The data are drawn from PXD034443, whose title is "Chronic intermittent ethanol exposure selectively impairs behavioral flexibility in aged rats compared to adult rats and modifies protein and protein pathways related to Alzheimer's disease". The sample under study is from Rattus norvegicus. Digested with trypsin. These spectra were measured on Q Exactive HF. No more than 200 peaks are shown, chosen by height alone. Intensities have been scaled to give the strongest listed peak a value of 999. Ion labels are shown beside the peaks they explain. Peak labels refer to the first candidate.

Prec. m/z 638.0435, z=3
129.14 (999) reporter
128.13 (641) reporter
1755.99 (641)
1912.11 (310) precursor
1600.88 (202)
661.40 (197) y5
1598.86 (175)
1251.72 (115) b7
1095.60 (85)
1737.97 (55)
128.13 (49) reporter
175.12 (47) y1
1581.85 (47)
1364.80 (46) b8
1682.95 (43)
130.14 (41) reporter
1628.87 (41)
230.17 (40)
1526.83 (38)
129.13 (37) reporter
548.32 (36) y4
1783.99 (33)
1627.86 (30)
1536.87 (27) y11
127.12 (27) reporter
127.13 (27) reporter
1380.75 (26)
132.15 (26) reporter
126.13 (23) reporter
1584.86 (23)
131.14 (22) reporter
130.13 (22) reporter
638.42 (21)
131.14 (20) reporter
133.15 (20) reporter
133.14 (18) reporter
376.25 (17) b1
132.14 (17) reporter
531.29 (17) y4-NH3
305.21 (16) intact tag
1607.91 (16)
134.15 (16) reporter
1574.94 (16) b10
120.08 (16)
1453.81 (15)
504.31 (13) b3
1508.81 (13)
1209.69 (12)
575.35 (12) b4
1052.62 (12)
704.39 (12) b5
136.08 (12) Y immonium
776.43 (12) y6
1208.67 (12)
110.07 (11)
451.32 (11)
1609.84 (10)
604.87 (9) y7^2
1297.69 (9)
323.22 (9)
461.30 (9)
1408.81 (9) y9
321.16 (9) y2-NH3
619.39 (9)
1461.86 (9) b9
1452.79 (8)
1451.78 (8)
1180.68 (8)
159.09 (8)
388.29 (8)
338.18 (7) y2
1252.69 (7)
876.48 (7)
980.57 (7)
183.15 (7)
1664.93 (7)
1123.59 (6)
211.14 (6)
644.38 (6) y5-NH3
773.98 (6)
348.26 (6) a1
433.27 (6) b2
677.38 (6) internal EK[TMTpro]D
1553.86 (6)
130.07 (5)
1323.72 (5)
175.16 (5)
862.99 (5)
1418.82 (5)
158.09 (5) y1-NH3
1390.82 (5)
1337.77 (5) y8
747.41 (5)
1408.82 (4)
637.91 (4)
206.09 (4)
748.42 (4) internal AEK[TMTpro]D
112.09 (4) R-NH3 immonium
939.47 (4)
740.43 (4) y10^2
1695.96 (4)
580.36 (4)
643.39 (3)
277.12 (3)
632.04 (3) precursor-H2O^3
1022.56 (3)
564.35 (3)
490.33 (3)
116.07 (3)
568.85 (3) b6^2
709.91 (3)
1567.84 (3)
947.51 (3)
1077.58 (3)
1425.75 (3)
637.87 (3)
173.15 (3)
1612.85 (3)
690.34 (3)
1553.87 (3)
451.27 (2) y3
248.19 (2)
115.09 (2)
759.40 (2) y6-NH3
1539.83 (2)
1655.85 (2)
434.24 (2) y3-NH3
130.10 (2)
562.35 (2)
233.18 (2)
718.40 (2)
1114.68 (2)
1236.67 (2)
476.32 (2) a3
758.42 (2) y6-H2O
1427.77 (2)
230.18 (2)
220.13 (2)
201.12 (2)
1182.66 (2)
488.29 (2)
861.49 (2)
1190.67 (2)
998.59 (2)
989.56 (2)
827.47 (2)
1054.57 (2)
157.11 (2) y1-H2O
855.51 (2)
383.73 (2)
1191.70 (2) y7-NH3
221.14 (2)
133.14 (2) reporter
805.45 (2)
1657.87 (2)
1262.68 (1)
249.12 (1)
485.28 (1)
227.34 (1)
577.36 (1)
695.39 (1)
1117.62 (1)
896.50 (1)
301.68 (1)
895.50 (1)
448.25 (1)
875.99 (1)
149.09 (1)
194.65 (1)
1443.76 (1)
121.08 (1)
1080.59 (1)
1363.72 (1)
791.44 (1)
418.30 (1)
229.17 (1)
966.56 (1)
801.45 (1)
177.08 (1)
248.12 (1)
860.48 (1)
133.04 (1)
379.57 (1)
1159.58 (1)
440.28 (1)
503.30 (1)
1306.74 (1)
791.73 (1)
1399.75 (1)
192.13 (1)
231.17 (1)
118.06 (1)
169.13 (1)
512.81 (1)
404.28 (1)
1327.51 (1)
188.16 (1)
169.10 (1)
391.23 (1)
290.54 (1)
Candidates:
1) [TMTpro]-AGAAEK[TMTpro]DLPLYR, 99%
Modified residues: a TMTpro tag on the N-terminus and a TMTpro tag on K6
Formula: C74[13C]14H144N18[15N]4O24
Calculated mass: 1911.1075 Da
Error: +0.6 ppm
Cleavages seen: 11 of 11
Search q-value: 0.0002
From protein: Gamma-enolase (Eno2, P07323)
Position in protein: 121-132